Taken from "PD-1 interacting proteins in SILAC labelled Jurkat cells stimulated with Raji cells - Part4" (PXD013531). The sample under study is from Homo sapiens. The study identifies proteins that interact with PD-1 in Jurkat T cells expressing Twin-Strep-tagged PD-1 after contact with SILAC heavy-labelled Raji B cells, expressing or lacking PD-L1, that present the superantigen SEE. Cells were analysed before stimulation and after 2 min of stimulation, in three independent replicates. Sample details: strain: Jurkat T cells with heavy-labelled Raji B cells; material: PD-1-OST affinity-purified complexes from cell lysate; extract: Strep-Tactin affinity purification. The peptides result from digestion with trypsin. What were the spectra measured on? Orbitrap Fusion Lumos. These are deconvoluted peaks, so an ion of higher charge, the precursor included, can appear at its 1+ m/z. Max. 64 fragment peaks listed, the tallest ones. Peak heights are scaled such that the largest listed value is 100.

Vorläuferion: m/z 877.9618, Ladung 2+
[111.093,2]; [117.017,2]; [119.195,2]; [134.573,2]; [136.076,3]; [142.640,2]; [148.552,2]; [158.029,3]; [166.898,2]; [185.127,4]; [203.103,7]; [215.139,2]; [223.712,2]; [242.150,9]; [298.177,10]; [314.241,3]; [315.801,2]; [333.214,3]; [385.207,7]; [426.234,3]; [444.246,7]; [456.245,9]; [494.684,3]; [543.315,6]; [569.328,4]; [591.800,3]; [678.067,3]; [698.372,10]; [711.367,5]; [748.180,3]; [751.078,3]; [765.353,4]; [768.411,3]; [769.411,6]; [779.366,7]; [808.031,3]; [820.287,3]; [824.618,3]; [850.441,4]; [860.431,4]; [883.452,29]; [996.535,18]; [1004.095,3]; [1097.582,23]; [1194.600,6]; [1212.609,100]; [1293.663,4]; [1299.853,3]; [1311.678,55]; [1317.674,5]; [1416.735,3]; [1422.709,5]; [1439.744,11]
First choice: TTLQVDTLNAELAAER(+10.01), 0.99
Elemental formula: C67[13C]6H125N17[15N]4O28 | Calculated monoisotopic mass: 1753.9086 Da | Intensity explained: 79% | From protein: Myosin-10 (MYH10, P35580) | Residues: 1762-1777 | Species: Homo sapiens | Order not fixed by the main ion series: A14-E15
Annotation:
[111.093,2] [?]; [117.017,2] [?]; [119.195,2] [?]; [134.573,2] [?]; [136.076,3] [?]; [142.640,2] [?]; [148.552,2] [?]; [158.029,3] [?]; [166.898,2] [?]; [185.127,4] [y1]; [203.103,7] [b2]; [215.139,2] [int TL]; [223.712,2] [?]; [242.150,9] [int LQ]; [298.177,10] [b3-H2O]; [314.241,3] [?]; [315.801,2] [?]; [333.214,3] [?]; [385.207,7] [y3]; [426.234,3] [b4-H2O]; [444.246,7] [b4]; [456.245,9] [y4]; [494.684,3] [?]; [543.315,6] [b5]; [569.328,4] [y5]; [591.800,3] [?]; [678.067,3] [?]; [698.372,10] [y6]; [711.367,5] [y13-H2O 2+]; [748.180,3] [?]; [751.078,3] [?]; [765.353,4] [?]; [768.411,3] [?]; [769.411,6] [y7]; [779.366,7] [?]; [808.031,3] [?]; [820.287,3] [?]; [824.618,3] [?]; [850.441,4] [?]; [860.431,4] [?]; [883.452,29] [y8]; [996.535,18] [y9]; [1004.095,3] [?]; [1097.582,23] [y10]; [1194.600,6] [y11-H2O]; [1212.609,100] [y11]; [1293.663,4] [y12-H2O]; [1299.853,3] [?]; [1311.678,55] [y12]; [1317.674,5] [?]; [1416.735,3] [?]; [1422.709,5] [y13-NH3]; [1439.744,11] [y13]